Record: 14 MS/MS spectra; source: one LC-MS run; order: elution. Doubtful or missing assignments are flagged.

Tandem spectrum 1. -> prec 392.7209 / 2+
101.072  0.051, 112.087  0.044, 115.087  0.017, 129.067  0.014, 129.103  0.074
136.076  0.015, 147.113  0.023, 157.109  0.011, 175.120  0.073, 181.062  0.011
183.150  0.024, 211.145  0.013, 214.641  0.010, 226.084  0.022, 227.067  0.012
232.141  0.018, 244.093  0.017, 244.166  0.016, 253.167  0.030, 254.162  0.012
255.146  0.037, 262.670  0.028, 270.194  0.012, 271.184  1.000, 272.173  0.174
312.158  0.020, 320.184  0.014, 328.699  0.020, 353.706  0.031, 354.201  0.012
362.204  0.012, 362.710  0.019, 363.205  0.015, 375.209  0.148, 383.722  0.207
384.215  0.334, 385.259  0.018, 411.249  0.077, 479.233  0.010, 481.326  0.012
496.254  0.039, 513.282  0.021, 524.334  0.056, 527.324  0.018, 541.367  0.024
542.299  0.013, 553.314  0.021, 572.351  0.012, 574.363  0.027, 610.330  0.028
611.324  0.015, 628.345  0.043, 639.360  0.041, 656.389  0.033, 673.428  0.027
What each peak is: nothing assigned
Best match: none found

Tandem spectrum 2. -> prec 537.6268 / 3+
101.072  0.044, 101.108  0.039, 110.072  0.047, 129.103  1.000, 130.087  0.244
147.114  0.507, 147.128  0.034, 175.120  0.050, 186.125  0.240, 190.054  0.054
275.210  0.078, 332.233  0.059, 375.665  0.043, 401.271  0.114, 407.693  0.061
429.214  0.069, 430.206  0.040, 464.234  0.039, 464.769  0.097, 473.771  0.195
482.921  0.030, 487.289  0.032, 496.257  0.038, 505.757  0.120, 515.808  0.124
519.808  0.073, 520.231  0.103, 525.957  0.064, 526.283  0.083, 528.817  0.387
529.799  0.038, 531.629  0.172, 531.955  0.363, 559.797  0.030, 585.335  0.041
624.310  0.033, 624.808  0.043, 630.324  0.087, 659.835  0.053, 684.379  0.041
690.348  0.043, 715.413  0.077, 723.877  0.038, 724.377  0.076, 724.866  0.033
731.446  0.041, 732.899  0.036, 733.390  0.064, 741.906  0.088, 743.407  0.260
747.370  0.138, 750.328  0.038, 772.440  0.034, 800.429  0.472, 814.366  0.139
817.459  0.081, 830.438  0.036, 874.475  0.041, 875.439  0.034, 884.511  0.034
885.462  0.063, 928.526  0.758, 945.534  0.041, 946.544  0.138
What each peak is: 147.114 = y1 +K; 275.210 = y2 +K; 731.446 = y6; 487.289 = y8++ +EL; 741.906 = y12++; 129.103 = y1-H2O; 130.087 = y1-NH3; 585.335 = y5-H2O; 732.899 = y12-H2O++; 733.390 = y12-NH3++; 750.328 = b6-NH3; 375.665 = b6-NH3++; 496.257 = b8-NH3++; 559.797 = b9-H2O++; 624.310 = b10-H2O++; 624.808 = b10-NH3++; 659.835 = b11-H2O++; 723.877 = b12-H2O++; 724.377 = b12-NH3++; 101.072 = a1; 531.629 = prec-H2O+++; 531.955 = prec-NH3+++; 101.108 = imm. K; 110.072 = imm. H
Best match: QTDRHELKQEAKK
Confidence: favoured, 80%
Probably mixed in: TGDRLSLGKK (2+, m/z 537.82): 332.233 = y3; 430.206 = b4; 630.324 = b6; 743.407 = b7; 800.429 = b8; 928.526 = b9

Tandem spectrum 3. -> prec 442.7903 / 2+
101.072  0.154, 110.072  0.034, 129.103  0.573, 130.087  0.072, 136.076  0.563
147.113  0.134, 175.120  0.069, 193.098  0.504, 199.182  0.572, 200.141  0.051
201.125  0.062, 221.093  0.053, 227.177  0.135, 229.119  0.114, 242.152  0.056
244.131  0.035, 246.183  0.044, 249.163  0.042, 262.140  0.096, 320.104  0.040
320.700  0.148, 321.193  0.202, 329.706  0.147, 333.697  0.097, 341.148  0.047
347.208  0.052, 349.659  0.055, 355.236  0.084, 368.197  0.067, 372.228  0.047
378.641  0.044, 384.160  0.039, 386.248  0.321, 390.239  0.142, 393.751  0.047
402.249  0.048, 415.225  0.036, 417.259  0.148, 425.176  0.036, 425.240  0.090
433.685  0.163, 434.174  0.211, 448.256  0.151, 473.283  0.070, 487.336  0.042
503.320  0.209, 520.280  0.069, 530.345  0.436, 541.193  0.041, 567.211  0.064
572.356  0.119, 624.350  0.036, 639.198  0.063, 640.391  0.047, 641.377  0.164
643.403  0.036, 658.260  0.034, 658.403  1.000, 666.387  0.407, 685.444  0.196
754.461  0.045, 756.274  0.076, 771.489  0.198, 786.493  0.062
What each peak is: 147.113 = y1 +K; 417.259 = y3 +NR; 530.345 = y4 +I; 658.403 = y5 +Q; 329.706 = y5++; 771.489 = y6 +L; 386.248 = y6++; 227.177 = b2 +LL; 355.236 = b3 +Q; 129.103 = y1-H2O; 130.087 = y1-NH3; 641.377 = y5-NH3; 321.193 = y5-NH3++; 754.461 = y6-NH3; 199.182 = a2; 101.072 = imm. Q
Best match: LLQINRK
Confidence: favoured, 75%

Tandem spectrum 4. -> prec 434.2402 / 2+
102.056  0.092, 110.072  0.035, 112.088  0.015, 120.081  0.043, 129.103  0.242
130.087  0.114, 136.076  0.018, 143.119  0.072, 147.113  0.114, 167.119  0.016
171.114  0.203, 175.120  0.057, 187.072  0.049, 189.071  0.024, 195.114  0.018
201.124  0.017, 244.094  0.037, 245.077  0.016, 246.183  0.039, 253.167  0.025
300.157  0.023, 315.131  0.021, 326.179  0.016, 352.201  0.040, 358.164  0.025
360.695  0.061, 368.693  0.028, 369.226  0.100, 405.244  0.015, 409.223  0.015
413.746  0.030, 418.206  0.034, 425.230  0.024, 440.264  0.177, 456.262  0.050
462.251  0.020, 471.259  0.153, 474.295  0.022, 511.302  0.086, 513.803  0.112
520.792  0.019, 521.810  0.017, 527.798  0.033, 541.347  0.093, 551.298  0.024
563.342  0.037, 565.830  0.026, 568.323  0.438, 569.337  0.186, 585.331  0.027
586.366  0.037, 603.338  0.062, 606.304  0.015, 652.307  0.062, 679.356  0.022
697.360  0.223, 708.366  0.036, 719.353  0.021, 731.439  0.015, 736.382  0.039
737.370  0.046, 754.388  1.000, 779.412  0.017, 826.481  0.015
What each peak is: nothing assigned
Best match: no peptide assigned

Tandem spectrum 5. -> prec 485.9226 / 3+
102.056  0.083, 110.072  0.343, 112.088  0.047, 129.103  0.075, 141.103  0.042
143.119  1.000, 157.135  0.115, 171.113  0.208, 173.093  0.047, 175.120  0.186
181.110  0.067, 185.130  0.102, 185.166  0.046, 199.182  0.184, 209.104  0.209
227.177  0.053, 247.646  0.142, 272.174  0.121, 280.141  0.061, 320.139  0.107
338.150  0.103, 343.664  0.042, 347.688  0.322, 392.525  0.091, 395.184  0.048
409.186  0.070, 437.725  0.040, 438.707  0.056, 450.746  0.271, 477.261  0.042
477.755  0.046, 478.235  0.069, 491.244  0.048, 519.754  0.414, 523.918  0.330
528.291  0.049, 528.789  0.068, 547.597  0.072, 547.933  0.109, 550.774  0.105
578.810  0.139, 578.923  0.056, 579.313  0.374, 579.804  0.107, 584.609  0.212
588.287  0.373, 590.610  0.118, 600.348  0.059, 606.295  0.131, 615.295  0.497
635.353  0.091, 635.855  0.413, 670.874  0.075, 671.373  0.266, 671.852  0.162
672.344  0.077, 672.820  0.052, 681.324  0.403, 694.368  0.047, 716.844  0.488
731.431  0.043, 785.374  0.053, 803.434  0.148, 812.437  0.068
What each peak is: nothing assigned
Best match: unknown

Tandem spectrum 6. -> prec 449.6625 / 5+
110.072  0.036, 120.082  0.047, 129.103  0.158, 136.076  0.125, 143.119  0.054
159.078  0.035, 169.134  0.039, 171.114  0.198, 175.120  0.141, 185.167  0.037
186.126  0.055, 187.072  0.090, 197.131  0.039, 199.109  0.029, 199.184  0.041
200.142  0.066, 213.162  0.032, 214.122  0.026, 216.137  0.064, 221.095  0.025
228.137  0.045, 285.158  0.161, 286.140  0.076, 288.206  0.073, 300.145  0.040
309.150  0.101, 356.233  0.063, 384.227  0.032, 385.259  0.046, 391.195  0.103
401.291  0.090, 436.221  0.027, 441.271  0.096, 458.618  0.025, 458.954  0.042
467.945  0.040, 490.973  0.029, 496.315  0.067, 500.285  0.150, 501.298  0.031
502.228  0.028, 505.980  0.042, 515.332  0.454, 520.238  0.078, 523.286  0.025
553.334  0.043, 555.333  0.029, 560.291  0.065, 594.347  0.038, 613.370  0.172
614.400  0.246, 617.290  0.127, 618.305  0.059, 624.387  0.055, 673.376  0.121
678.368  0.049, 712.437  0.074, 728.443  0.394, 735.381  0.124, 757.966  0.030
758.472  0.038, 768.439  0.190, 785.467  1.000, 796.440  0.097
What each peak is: nothing assigned
Best match: none found
A peptide near this m/z would explain some peaks: IGNVNLLR (2+, m/z 449.78): 171.114 = b2; 175.120 = y1; 285.158 = b3; 384.227 = b4; 515.332 = y4; 614.400 = y5; 728.443 = y6; 785.467 = y7

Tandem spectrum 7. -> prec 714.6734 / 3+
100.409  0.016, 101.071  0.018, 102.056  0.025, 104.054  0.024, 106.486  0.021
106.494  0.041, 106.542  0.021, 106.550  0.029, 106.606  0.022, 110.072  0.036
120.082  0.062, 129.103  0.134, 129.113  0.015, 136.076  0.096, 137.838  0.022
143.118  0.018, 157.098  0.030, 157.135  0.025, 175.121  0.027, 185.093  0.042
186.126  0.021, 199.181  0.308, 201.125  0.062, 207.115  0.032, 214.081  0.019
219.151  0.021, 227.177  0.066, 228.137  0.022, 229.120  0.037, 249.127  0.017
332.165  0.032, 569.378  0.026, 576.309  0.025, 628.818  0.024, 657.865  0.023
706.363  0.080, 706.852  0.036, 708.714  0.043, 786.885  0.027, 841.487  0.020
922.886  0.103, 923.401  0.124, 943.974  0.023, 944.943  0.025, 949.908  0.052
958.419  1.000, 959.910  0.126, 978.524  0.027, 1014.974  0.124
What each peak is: nothing assigned
Best match: unknown

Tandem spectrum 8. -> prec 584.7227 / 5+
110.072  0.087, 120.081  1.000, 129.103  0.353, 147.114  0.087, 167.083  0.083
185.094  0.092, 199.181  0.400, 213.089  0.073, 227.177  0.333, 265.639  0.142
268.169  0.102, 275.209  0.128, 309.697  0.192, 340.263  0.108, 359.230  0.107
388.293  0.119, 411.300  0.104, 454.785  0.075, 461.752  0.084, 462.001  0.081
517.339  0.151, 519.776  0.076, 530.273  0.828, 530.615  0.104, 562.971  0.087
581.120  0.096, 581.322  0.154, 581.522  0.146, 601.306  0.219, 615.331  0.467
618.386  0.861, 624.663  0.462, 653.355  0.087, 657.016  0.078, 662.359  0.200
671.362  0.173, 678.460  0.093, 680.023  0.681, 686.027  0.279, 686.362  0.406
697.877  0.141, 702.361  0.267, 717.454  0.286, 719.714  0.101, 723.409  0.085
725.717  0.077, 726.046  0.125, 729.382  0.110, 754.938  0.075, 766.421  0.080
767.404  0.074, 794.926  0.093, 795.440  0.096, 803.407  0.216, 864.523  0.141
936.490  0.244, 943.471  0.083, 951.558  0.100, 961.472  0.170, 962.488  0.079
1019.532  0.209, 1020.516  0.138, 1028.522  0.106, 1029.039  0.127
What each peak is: nothing assigned
Best match: no confident match

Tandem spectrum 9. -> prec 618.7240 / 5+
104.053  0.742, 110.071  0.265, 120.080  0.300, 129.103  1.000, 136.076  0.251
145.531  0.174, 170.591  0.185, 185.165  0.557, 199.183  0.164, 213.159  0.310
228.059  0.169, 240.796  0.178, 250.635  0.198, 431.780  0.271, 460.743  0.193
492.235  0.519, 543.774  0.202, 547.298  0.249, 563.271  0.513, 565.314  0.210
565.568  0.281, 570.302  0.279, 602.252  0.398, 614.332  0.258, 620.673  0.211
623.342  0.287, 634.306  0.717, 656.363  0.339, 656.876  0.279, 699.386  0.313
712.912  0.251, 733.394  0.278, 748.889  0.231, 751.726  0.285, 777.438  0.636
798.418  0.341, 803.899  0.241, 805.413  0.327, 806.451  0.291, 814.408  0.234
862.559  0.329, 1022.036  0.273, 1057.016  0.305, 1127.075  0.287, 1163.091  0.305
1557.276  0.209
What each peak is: nothing assigned
Best match: no confident match

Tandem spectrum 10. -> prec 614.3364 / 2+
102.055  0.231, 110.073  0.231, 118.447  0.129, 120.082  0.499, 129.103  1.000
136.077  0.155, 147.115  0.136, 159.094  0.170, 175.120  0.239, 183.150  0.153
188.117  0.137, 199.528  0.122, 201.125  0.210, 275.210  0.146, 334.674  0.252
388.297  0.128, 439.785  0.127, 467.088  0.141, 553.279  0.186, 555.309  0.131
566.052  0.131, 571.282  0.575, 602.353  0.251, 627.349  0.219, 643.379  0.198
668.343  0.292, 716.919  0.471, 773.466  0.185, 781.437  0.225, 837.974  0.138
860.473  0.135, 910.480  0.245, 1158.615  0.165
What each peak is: nothing assigned
Best match: no reliable match

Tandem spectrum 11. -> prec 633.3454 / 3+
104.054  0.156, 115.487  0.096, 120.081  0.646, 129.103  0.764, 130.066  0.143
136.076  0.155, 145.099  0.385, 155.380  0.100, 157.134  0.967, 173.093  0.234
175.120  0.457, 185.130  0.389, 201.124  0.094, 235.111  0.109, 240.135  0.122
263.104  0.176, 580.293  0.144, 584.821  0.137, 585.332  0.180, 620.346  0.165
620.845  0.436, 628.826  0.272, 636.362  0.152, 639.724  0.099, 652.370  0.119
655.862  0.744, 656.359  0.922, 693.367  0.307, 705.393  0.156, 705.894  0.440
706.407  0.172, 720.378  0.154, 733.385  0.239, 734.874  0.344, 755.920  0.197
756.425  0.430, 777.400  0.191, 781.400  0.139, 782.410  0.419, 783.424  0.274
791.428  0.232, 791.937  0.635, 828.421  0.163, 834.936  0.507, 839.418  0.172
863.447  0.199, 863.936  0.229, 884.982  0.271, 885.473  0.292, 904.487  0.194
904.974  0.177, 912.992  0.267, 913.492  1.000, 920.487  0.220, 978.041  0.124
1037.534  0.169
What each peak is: 175.120 = y1 +R; 828.421 = y8; 885.473 = y15++; 585.332 = b4; 620.845 = b10++
Best match: KNRWRESLGLPAGEER
Confidence: favoured, 70%

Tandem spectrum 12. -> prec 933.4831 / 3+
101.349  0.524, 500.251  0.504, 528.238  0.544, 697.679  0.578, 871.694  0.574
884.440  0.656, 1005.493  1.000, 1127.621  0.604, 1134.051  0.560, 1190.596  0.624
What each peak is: 884.440 = b16++; 1005.493 = b18++ +LE; 1134.051 = b21++ +LGS; 1190.596 = b22++ +L; 528.238 = b5-NH3
Best match: STQDIAHM[+15.9949]VDNVRQVGLELGSLAESL
Confidence: uncertain, 50%

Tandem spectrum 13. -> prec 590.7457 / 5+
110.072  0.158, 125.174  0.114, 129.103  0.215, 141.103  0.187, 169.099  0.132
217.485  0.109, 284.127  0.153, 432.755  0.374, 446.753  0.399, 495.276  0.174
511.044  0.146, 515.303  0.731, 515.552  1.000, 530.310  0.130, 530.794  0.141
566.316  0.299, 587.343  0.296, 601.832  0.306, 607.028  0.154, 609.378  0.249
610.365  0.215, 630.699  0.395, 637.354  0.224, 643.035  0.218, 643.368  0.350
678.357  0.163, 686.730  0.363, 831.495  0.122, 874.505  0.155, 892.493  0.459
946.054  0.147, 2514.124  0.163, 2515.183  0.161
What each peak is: nothing assigned
Best match: none found

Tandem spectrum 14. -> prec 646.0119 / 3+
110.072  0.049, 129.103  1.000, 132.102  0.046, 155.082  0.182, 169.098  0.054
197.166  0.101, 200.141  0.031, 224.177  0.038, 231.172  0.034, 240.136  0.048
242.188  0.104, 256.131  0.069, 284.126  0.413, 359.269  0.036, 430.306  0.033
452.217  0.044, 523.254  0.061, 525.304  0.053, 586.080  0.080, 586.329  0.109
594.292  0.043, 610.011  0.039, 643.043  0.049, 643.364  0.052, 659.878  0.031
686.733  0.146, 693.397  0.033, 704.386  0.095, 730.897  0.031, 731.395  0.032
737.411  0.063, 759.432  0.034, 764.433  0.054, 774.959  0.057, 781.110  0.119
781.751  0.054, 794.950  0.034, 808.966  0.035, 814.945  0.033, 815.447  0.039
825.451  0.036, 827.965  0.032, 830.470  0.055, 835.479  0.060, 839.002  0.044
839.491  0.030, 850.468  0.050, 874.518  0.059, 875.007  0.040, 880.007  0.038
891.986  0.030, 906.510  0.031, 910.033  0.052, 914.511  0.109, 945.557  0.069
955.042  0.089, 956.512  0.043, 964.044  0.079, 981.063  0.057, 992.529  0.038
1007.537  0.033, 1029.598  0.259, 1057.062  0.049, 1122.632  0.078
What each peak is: nothing assigned
Best match: no peptide assigned
A peptide near this m/z would explain some peaks: KIPGEPAAAAQELVRLLHEEAKVL (4+, m/z 646.38): 132.102 = y1; 231.172 = y2; 242.188 = b2; 525.304 = b5; 693.397 = b7; 764.433 = b8; 825.451 = y7; 906.510 = b10

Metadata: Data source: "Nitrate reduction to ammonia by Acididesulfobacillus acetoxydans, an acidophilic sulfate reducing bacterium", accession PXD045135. The sample under study is from Acididesulfobacillus acetoxydans. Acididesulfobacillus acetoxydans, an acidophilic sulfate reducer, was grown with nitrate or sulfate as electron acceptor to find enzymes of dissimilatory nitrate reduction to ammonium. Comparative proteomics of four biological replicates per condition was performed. The sample: strain: DSM 29876; material: cells; medium: anoxic basal medium with glycerol and yeast extract; time: mid-exponential phase; treatment: sulfate as electron acceptor (20 mM sulfate). The proteins underwent trypsin digestion. The mass spectrometer used was Orbitrap Exploris 480, with HCD as the fragmentation method.